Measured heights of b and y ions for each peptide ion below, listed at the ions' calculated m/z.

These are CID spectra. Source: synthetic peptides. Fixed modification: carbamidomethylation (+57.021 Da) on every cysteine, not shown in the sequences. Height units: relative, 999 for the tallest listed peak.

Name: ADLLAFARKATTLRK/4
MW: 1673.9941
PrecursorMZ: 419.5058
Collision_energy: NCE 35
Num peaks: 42
139.438 1 y3+++
147.113 2 y1+
152.111 1 y2++
173.120 1 y4+++
187.071 51 b2+
230.482 1 y6+++
259.176 1 y4++
273.180 1 y7+++
300.155 19 b3+
303.214 1 y2+
309.700 3 y5++
325.214 1 y8+++
329.531 1 b9+++
345.219 3 y6++
348.893 3 y9+++
353.210 1 b10+++
397.916 36 y10+++
413.239 1 b4+
421.595 6 y11+++
458.270 2 b13+++
459.289 309 y12+++
484.277 3 b5+
493.793 2 b9++
496.984 999 y13+++
510.303 8 b14+++
517.346 8 y4+
522.835 20 y9++
529.311 31 b10++
535.326 300 y14+++
579.835 2 b11++
596.370 18 y10++
618.393 5 y5+
630.359 1 b12++
631.345 1 b6+
631.888 23 y11++
688.430 5 y12++
689.430 3 y6+
702.382 1 b7+
802.486 1 y14++
817.525 1 y7+
858.483 1 b8+
1057.615 1 b10+

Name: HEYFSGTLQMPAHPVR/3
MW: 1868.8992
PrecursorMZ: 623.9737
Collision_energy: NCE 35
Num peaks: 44
175.119 4 y1+
186.124 3 y3++
254.653 35 y4++
267.109 97 b2+
274.187 12 y2+
290.172 15 y5++
332.640 12 b5++
338.698 183 y6++
361.151 9 b6++
371.240 212 y3+
404.218 132 y7++
430.172 41 b3+
468.217 99 b8++
468.248 99 y8++
508.299 107 y4+
524.790 99 y9++
532.246 63 b9++
575.313 54 y10++
577.241 65 b4+
579.336 96 y5+
597.766 175 b10++
646.292 24 b11++
647.340 105 y12++
664.273 45 b5+
676.389 999 y6+
720.874 210 y13++
721.294 210 b6+
750.340 157 b13++
798.867 19 b14++
802.406 662 y14++
807.429 283 y7+
822.342 244 b7+
848.401 81 b15++
866.927 323 y15++
935.426 214 b8+
935.488 214 y8+
1048.572 17 y9+
1063.484 215 b9+
1149.620 6 y10+
1194.525 99 b10+
1206.641 3 y11+
1291.578 1 b11+
1293.673 2 y12+
1362.615 10 b12+

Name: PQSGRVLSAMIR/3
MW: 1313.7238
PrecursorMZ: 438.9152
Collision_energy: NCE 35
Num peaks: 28
175.119 28 y1+
210.125 2 y3++
226.119 116 b2+
288.203 14 y2+
289.160 6 y5++
313.151 33 b3+
313.174 33 b6++
345.702 10 y6++
369.716 64 b7++
370.172 64 b4+
395.236 18 y7++
419.243 35 y3+
448.751 18 b9++
473.287 8 y8++
490.281 37 y4+
501.797 86 y9++
514.271 25 b10++
526.273 329 b5+
545.313 999 y10++
577.313 109 y5+
609.343 922 y11++
625.342 7 b6+
690.397 10 y6+
738.426 5 b7+
789.465 11 y7+
825.458 2 b8+
896.495 3 b9+
1027.535 7 b10+

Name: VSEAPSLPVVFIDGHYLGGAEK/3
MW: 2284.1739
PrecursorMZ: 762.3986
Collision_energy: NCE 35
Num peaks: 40
231.121 1 y5++
276.155 2 y2+
287.663 3 y6++
316.150 12 b3+
347.193 4 y3+
369.195 24 y7++
387.187 66 b4+
404.214 3 y4+
461.235 4 y5+
466.235 6 y9++
484.240 14 b5+
571.272 9 b6+
574.320 10 y6+
580.291 14 y11++
684.356 22 b7+
703.359 30 y13++
752.893 147 y14++
774.906 7 b15++
781.409 10 b8+
856.438 9 b16++
857.962 24 y16++
874.442 20 y8+
880.477 16 b9+
912.980 7 b17++
941.491 44 b18++
950.004 999 y18++
970.002 14 b19++
979.546 9 b10+
985.523 165 y19++
1005.520 16 b20++
1046.490 17 y10+
1050.044 154 y20++
1070.042 14 b21++
1093.560 55 y21++
1126.614 9 b11+
1159.574 4 y11+
1239.698 4 b12+
1306.643 6 y12+
1354.725 3 b13+
1601.832 3 y15+

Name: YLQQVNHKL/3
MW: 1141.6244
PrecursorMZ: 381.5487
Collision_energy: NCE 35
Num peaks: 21
132.102 5 y1+
199.132 2 y3++
256.153 8 y4++
260.197 32 y2+
277.155 204 b2+
305.687 16 y5++
369.716 112 y6++
397.256 20 y3+
405.213 16 b3+
433.746 999 y7++
442.225 5 b7++
490.288 454 y8++
506.272 31 b8++
511.299 47 y4+
533.272 31 b4+
610.367 15 y5+
632.340 5 b5+
738.426 8 y6+
746.383 1 b6+
866.484 1 y7+
883.442 1 b7+

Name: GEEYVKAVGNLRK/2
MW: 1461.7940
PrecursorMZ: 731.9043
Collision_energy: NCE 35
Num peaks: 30
303.214 19 y2+
316.114 117 b3+
379.238 25 y7++
389.193 2 b7++
416.298 31 y3+
443.285 89 y8++
467.237 4 b9++
479.177 158 b4+
492.819 73 y9++
524.259 3 b10++
530.341 64 y4+
574.351 320 y10++
578.246 167 b5+
587.362 558 y5+
638.872 331 y11++
658.852 229 b12++
686.431 438 y6+
703.394 57 y12++
706.341 25 b6+
757.468 999 y7+
777.378 224 b7+
876.446 226 b8+
885.563 843 y8+
933.468 29 b9+
984.631 240 y9+
1047.510 17 b10+
1147.695 50 y10+
1160.595 20 b11+
1276.737 15 y11+
1316.696 15 b12+

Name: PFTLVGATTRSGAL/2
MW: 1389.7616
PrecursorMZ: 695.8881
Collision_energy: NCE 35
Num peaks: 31
203.139 3 y2+
245.128 52 b2+
260.160 11 y3+
346.176 104 b3+
347.193 49 y4+
353.198 1 y7++
417.227 5 y9++
459.260 176 b4+
503.294 74 y5+
522.795 61 b10++
558.329 330 b5+
566.311 47 b11++
573.828 30 y12++
594.822 89 b12++
604.341 126 y6+
615.350 59 b6+
630.341 387 b13++
647.362 3 y13++
705.389 195 y7+
776.426 165 y8+
787.435 45 b8+
833.448 999 y9+
888.483 24 b9+
932.516 272 y10+
1044.584 167 b10+
1045.600 101 y11+
1131.616 28 b11+
1146.648 135 y12+
1188.637 26 b12+
1259.674 9 b13+
1293.716 2 y13+

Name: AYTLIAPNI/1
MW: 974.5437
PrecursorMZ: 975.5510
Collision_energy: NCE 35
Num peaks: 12
336.155 19 b3+
343.198 220 y3+
414.235 300 y4+
449.239 46 b4+
527.319 46 y5+
562.324 126 b5+
633.361 999 b6+
640.403 29 y6+
730.413 25 b7+
741.451 49 y7+
844.456 92 b8+
904.514 1 y8+

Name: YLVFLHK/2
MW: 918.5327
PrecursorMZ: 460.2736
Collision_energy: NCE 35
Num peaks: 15
147.113 18 y1+
272.666 2 y4++
277.155 380 b2+
284.172 25 y2+
322.200 30 y5++
376.223 62 b3+
378.742 50 y6++
387.221 2 b6++
397.256 43 y3+
523.292 11 b4+
544.324 289 y4+
636.376 13 b5+
643.393 999 y5+
756.477 68 y6+
773.434 76 b6+

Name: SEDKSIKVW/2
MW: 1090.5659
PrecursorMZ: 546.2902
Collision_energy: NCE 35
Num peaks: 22
205.097 499 y1+
217.082 170 b2+
273.176 1 y4++
274.122 2 b5++
304.166 411 y2+
332.109 133 b3+
380.739 145 y6++
394.711 33 b7++
432.261 183 y3+
438.253 999 y7++
444.245 783 b8++
460.204 104 b4+
502.774 38 y8++
545.345 1 y4+
547.236 3 b5+
632.377 435 y5+
660.320 305 b6+
760.472 187 y6+
788.415 395 b7+
875.499 218 y7+
887.483 850 b8+
1004.541 1 y8+

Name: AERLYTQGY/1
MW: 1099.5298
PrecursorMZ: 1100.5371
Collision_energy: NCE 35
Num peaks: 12
357.188 86 b3+
367.161 17 y3+
468.209 33 y4+
470.272 40 b4+
631.272 25 y5+
633.336 67 b5+
734.383 42 b6+
744.356 27 y6+
862.442 135 b7+
900.457 999 y7+
919.463 170 b8+
1029.500 24 y8+

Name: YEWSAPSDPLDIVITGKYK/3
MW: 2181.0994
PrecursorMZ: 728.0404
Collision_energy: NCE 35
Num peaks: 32
219.639 1 y3++
248.150 1 y4++
293.113 85 b2+
310.176 7 y2+
355.216 2 y6++
404.750 3 y7++
438.271 6 y3+
461.292 8 y8++
479.193 46 b3+
495.293 7 y4+
566.225 33 b4+
575.348 14 y10++
596.340 12 y5+
623.874 22 y11++
637.262 126 b5+
681.387 12 y12++
709.424 95 y6+
773.430 999 y14++
808.948 235 y15++
821.346 4 b7+
921.577 11 y8+
936.973 40 b17++
1010.025 10 y18++
1018.504 13 b18++
1036.604 4 y9+
1146.510 1 b10+
1149.688 1 y10+
1246.741 11 y11+
1261.537 1 b11+
1374.621 1 b12+
1616.889 1 y15+
1744.843 1 b16+

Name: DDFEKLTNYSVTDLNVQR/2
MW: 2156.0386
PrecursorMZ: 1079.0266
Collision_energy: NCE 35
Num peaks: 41
303.178 7 y2+
378.130 32 b3+
402.246 49 y3+
507.172 103 b4+
516.278 143 y9++
516.289 143 y4+
563.756 3 b9++
607.272 6 b10++
629.373 590 y5+
635.267 64 b5+
705.355 9 y12++
707.330 22 b12++
744.400 206 y6+
748.351 310 b6+
761.897 8 y13++
764.844 4 b13++
821.386 31 b14++
825.944 328 y14++
845.448 562 y7+
849.399 127 b7+
878.407 13 b15++
890.465 96 y15++
944.516 250 y8+
964.000 479 y16++
1021.513 584 y17++
1031.548 902 y9+
1126.505 114 b9+
1194.611 504 y10+
1213.537 48 b10+
1308.654 496 y11+
1312.606 110 b11+
1409.702 999 y12+
1413.653 55 b12+
1522.786 577 y13+
1528.680 279 b13+
1641.764 56 b14+
1650.881 60 y14+
1755.807 43 b15+
1779.924 5 y15+
1854.876 39 b16+
1982.934 41 b17+